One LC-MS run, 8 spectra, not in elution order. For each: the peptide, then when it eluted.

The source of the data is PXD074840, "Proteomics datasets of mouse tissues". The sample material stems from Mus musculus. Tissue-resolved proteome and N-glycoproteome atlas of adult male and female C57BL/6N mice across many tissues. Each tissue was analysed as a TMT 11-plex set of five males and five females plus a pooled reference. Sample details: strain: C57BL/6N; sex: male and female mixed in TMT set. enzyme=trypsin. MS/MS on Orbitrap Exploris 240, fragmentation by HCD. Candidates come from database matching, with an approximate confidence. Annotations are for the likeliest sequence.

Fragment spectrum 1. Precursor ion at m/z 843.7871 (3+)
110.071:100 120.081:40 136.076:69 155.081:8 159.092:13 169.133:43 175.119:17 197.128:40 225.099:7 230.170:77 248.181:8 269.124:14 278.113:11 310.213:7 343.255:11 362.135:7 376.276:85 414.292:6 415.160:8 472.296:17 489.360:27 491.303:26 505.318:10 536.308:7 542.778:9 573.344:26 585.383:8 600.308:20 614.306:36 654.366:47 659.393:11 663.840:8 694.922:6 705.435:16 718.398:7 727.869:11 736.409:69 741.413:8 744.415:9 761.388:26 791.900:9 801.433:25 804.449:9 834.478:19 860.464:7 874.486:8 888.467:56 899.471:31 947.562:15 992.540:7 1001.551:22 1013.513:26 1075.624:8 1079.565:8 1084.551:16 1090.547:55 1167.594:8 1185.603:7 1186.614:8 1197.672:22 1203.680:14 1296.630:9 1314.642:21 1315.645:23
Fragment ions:
- 376.276: y1 +K(tmt)
- 489.360: y2 +L
- 705.435: y4 +TD
- 834.478: y5 +E
- 947.562: y6 +L
- 1075.624: y7 +Q
- 1203.680: y8 +Q
- 761.388: b5
- 1090.547: b8 +LTD
- 614.306: b9++ +H
- 663.840: b10++ +V
- 727.869: b11++ +Q
- 791.900: b12++ +Q
- 110.071: immonium H
- 230.170: whole tag
Sequence: (tmt)-TDLSDLTDHVQQLETDLK(tmt)
Confidence in the match: 99%
RT: 67.9 min

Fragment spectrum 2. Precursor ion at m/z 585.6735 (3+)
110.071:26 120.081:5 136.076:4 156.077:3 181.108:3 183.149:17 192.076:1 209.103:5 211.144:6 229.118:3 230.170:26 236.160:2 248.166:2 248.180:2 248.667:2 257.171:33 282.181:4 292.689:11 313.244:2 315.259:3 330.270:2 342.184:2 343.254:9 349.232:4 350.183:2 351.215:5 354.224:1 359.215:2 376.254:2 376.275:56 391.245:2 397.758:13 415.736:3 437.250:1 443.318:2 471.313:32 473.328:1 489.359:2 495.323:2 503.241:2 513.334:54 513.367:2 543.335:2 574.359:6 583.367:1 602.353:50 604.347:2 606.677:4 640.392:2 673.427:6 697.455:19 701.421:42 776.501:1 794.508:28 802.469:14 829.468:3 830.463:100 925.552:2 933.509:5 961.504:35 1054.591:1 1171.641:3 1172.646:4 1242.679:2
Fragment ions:
- 376.275: y1 +K(tmt)
- 513.334: y2 +H
- 257.171: y2++
- 292.689: y3++ +A
- 697.455: y4 +L
- 349.232: y4++
- 794.508: y5 +P
- 397.758: y5++
- 925.552: y6 +M
- 1054.591: y7 +E
- 343.254: b1 +(tmt)-L
- 471.313: b2 +Q
- 602.353: b3 +M
- 701.421: b4 +V
- 830.463: b5 +E
- 961.504: b6 +M
- 1171.641: b8 +PL
- 1242.679: b9 +A
- 495.323: y2-H2O
- 315.259: a1
- 443.318: a2
- 574.359: a3
- 673.427: a4
- 802.469: a5
- 933.509: a6
- 181.108: AH-CO internal
- 183.149: PL-CO internal
- 209.103: AH internal
- 211.144: PL internal
- 229.118: VE internal
- 282.181: PLA internal
- 342.184: MPL internal
- 110.071: immonium H
- 230.170: whole tag
- 1172.646: b8 iso1
Sequence: (tmt)-LQMVEMPLAHK(tmt)
Confidence in the match: 99%
RT: 56.3 min

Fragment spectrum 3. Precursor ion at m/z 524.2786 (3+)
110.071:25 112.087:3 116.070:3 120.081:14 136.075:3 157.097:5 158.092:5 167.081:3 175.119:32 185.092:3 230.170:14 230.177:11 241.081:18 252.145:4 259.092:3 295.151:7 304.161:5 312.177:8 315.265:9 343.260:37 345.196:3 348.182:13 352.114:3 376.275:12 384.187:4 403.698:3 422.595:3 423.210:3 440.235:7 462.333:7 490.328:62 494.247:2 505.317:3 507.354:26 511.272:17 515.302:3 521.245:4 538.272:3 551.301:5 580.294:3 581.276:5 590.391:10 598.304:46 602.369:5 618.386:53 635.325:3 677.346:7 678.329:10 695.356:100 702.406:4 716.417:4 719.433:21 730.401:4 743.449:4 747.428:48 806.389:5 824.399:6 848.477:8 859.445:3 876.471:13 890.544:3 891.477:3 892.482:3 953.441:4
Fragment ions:
- 175.119: y1 +R
- 312.177: y2 +H
- 440.235: y3 +Q
- 511.272: y4 +A
- 598.304: y5 +S
- 695.356: y6 +P
- 348.182: y6++
- 824.399: y7 +E
- 953.441: y8 +E
- 618.386: b3 +(tmt)-LFQ
- 747.428: b4 +E
- 876.471: b5 +E
- 158.092: y1-NH3
- 295.151: y2-NH3
- 423.210: y3-NH3
- 494.247: y4-NH3
- 580.294: y5-H2O
- 581.276: y5-NH3
- 677.346: y6-H2O
- 678.329: y6-NH3
- 806.389: y7-H2O
- 403.698: y7-H2O++
- 730.401: b4-NH3
- 859.445: b5-NH3
- 590.391: a3
- 157.097: PS-CO internal
- 167.081: PS-H2O internal
- 185.092: PS internal
- 241.081: EE-H2O internal
- 259.092: EE internal
- 384.187: PSAQ internal
- 521.245: PSAQH internal
- 110.071: immonium H
- 112.087: immonium R-NH3
- 120.081: immonium F
- 230.170: whole tag
Sequence: (tmt)-LFQEEPSAQHR
Confidence in the match: 99%
RT: 34.0 min

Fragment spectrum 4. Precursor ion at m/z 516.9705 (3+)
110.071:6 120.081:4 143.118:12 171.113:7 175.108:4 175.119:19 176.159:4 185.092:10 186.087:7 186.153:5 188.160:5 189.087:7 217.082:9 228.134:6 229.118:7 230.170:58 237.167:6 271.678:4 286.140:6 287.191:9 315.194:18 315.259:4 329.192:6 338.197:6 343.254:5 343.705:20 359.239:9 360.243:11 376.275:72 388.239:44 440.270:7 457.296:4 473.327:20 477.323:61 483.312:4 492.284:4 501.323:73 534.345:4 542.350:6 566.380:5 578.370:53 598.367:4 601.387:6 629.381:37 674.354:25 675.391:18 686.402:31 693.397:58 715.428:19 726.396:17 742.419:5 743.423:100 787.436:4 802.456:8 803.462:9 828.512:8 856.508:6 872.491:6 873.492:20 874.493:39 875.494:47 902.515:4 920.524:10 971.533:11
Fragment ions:
- 376.275: y1 +K(tmt)
- 477.323: y2 +T
- 578.370: y3 +T
- 693.397: y4 +D
- 920.524: y7 +GGL
- 287.191: b1 +(tmt)-G
- 388.239: b2 +T
- 501.323: b3 +I
- 629.381: b4 +Q
- 686.402: b5 +G
- 743.423: b6 +G
- 856.508: b7 +L
- 971.533: b8 +D
- 675.391: y4-H2O
- 338.197: y4-H2O++
- 902.515: y7-H2O
- 483.312: b3-H2O
- 726.396: b6-NH3
- 360.243: a2
- 473.327: a3
- 601.387: a4
- 715.428: a6
- 828.512: a7
- 143.118: GL-CO internal
- 171.113: GL internal
- 186.087: QG internal
- 189.087: DT-CO internal
- 217.082: DT internal
- 228.134: GGL internal
- 229.118: LD internal
- 286.140: GLD internal
- 230.170: whole tag
Sequence: (tmt)-GTIQGGLDTTK(tmt)
Confidence in the match: 99%
RT: 36.0 min

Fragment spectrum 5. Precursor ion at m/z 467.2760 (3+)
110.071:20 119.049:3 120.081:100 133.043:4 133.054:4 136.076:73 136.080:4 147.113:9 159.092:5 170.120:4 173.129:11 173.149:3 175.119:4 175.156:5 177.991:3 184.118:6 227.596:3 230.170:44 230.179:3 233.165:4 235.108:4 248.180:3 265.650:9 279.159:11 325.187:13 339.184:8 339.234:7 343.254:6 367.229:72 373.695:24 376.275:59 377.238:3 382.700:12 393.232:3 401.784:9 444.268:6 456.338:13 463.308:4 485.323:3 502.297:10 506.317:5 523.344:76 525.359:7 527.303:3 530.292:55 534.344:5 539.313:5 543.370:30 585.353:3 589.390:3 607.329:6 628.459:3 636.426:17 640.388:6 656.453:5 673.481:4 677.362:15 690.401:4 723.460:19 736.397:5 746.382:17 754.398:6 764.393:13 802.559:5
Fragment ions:
- 376.275: y1 +K(tmt)
- 523.344: y2 +F
- 636.426: y3 +L
- 723.460: y4 +S
- 367.229: b1 +(tmt)-H
- 184.118: b1++
- 530.292: b2 +Y
- 265.650: b2++
- 677.362: b3 +F
- 339.184: b3++
- 764.393: b4 +S
- 382.700: b4++
- 506.317: y2-NH3
- 746.382: b4-H2O
- 373.695: b4-H2O++
- 339.234: a1
- 502.297: a2
- 736.397: a4
- 235.108: FS internal
- 110.071: immonium H
- 120.081: immonium F
- 136.076: immonium Y
- 230.170: whole tag
Sequence: (tmt)-HYFSLFK(tmt)
Confidence in the match: 99%
RT: 54.2 min

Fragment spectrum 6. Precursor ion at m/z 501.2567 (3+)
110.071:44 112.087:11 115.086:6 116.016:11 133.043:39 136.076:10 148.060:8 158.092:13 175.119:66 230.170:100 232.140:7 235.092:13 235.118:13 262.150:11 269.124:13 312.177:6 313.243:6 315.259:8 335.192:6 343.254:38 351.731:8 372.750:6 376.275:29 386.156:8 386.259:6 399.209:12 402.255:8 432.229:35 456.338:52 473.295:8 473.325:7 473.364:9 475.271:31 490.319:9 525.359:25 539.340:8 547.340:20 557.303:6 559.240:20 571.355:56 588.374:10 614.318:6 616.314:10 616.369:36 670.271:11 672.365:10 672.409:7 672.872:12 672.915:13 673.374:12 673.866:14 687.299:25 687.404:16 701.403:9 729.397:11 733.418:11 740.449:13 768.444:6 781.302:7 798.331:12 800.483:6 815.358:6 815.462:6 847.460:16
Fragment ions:
- 175.119: y1 +R
- 312.177: y2 +H
- 399.209: y3 +S
- 559.240: y4 +C(cam)
- 687.299: y5 +Q
- 815.358: y6 +Q
- 343.254: b1 +(tmt)-I
- 456.338: b2 +I
- 616.369: b3 +C(cam)
- 687.404: b4 +A
- 815.462: b5 +Q
- 158.092: y1-NH3
- 670.271: y5-NH3
- 798.331: y6-NH3
- 315.259: a1
- 588.374: a3
- 110.071: immonium H
- 112.087: immonium R-NH3
- 133.043: immonium C(cam)
- 230.170: whole tag
Sequence: (tmt)-IIC(cam)AQQC(cam)SHR
Confidence in the match: 99%
RT: 24.9 min

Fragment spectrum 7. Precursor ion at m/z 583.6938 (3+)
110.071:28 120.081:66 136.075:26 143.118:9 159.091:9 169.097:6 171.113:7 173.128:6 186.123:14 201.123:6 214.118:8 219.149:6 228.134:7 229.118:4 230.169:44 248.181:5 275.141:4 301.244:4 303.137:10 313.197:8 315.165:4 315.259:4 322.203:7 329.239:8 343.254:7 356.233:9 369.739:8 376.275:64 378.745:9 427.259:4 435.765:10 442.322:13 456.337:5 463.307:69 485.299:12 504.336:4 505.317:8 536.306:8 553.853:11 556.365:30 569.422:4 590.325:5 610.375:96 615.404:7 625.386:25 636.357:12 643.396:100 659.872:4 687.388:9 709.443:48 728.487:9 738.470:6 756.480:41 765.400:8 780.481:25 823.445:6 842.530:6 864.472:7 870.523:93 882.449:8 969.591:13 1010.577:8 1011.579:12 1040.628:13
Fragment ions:
- 376.275: y1 +K(tmt)
- 463.307: y2 +S
- 610.375: y3 +F
- 709.443: y4 +V
- 780.481: y5 +A
- 329.239: b1 +(tmt)-V
- 442.322: b2 +L
- 556.365: b3 +N
- 643.396: b4 +S
- 756.480: b5 +I
- 870.523: b6 +N
- 969.591: b7 +V
- 1040.628: b8 +A
- 625.386: b4-H2O
- 738.470: b5-H2O
- 301.244: a1
- 615.404: a4
- 728.487: a5
- 842.530: a6
- 143.118: VA-CO internal
- 171.113: VA internal
- 173.128: SI-CO internal
- 186.123: NV-CO internal
- 201.123: SI internal
- 214.118: NV internal
- 228.134: LN internal
- 315.165: LNS internal
- 120.081: immonium F
- 230.169: whole tag
Sequence: (tmt)-VLNSINVAVFSK(tmt)
Confidence in the match: 99%
RT: 67.2 min

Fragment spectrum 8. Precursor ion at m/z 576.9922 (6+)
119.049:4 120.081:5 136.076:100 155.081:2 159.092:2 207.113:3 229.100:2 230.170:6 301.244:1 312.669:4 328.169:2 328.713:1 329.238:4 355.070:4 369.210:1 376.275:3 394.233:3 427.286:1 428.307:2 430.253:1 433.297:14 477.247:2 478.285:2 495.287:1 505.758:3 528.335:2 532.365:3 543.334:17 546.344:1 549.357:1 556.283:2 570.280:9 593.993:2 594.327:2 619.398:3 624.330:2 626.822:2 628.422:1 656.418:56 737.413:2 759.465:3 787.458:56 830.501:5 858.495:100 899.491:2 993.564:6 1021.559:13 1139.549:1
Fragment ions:
- 376.275: y1 +K(tmt)
- 433.297: y2 +G
- 532.365: y3 +V
- 619.398: y4 +S
- 495.287: b2 +(tmt)-QH
- 624.330: b3 +E
- 312.669: b3++
- 737.413: b4 +I
- 369.210: b4++
- 477.247: b6++ +TD
- 505.758: b7++ +G
- 1139.549: b8 +E
- 570.280: b8++
- 626.822: b9++ +I
- 899.491: b12++ +TSK(tmt)
- 787.458: y5-H2O
- 394.233: y5-H2O++
- 328.169: PMV internal
- 528.335: TSK(tmt)-H2O internal
- 546.344: TSK(tmt) internal
- 120.081: immonium F
- 159.092: immonium W
- 230.170: whole tag
Sequence: (tmt)-QHEITDGEITSK(tmt)PMVLFLGPWSVGK(tmt)
Confidence in the match: 99%
RT: 74.7 min